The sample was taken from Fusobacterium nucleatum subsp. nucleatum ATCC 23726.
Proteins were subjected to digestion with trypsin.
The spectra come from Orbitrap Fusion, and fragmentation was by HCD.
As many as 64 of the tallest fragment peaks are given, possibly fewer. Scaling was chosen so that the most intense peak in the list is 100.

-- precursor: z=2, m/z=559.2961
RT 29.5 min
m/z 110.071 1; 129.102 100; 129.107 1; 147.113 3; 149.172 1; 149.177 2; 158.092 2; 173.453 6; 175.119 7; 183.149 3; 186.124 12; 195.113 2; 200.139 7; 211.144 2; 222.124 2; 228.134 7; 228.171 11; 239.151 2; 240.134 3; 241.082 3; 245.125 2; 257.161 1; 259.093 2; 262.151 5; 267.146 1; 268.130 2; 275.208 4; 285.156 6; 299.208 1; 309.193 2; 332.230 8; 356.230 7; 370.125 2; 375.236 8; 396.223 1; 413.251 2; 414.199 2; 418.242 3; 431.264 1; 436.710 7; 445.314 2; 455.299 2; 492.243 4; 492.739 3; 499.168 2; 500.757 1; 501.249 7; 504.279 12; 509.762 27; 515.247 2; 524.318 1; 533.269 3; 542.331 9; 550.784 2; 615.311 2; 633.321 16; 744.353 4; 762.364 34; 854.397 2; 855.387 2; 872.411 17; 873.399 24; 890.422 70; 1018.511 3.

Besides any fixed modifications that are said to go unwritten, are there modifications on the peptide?
Nope.

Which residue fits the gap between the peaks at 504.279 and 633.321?
For a gap of 129.042, the match is glutamate (E), with residue mass 129.043.

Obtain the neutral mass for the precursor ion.
It is 1116.578 Da, since (m/z − 1.00728) × 2 gives that value.

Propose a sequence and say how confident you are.
VKQEEELSR
Assignment confidence: almost certain, 99%
Other contenders: n/a

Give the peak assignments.
y1: 175.119
y2: 262.151
y3: 375.236
y4: 504.279
y5: 633.321
y6: 762.364
y7: 890.422
y8: 1018.511
y8++: 509.762
b2: 228.171
b3: 356.230
y1-NH3: 158.092
y2-NH3: 245.125
y5-H2O: 615.311
y6-H2O: 744.353
y7-H2O: 872.411
y7-NH3: 873.399
y7-H2O++: 436.710
y8-H2O++: 500.757
y8-NH3++: 501.249
b2-NH3: 211.144
parent-NH3++: 550.784
internal-EE-H2O: 241.082
internal-KQ: 257.161
internal-EE: 259.093
internal-KQEE: 515.247